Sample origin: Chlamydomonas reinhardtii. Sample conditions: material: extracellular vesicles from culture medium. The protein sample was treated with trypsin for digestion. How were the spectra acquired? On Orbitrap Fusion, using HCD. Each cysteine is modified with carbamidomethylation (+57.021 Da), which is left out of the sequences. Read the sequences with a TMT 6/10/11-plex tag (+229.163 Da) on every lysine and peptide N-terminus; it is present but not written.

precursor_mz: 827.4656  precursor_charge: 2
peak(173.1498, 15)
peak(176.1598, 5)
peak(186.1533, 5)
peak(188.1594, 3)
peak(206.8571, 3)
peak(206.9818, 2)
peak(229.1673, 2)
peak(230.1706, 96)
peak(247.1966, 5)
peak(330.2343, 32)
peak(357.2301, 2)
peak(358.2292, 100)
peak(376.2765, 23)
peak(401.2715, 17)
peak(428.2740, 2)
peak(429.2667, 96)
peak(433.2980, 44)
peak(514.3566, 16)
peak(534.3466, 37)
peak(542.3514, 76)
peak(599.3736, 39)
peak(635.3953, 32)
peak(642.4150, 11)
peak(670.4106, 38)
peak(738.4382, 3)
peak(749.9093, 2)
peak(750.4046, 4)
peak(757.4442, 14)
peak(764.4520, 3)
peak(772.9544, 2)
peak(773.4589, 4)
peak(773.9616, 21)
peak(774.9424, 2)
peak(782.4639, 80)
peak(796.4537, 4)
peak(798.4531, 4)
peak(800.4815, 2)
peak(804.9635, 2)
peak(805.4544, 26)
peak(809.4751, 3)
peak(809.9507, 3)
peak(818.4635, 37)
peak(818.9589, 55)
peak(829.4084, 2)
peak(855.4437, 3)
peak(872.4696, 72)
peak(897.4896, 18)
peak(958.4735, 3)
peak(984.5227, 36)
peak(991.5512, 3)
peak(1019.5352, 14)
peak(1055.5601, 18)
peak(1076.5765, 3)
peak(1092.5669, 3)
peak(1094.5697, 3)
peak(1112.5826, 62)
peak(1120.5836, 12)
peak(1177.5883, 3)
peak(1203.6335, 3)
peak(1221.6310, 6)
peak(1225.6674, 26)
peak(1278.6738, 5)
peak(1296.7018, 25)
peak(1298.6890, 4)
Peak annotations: 376.2765 y1, 433.2980 y2, 534.3466 y3, 635.3953 y4, 782.4639 y5, 897.4896 y6, 984.5227 y7, 1055.5601 y8, 1112.5826 y9, 1225.6674 y10, 1296.7018 y11, 358.2292 b1, 429.2667 b2, 542.3514 b3, 599.3736 b4, 670.4106 b5, 757.4442 b6, 872.4696 b7, 1019.5352 b8, 1120.5836 b9, 1221.6310 b10, 764.4520 y5-H2O, 1094.5697 y9-H2O, 855.4437 b7-NH3, 1203.6335 b10-H2O, 330.2343 a1, 401.2715 a2, 514.3566 a3, 642.4150 a5, 818.4635 parent-H2O²⁺, 818.9589 parent-NH3²⁺, 230.1706 tag ion
Candidate peptides:
- QALGASDFTTGK, 99%
Modifications: only the fixed ones
Elemental formula: C67[13C]8H122N16[15N]2O23
Theoretical neutral mass: 1652.9139 Da
Precursor mass error: +1.6 ppm
Matched intensity: 88%
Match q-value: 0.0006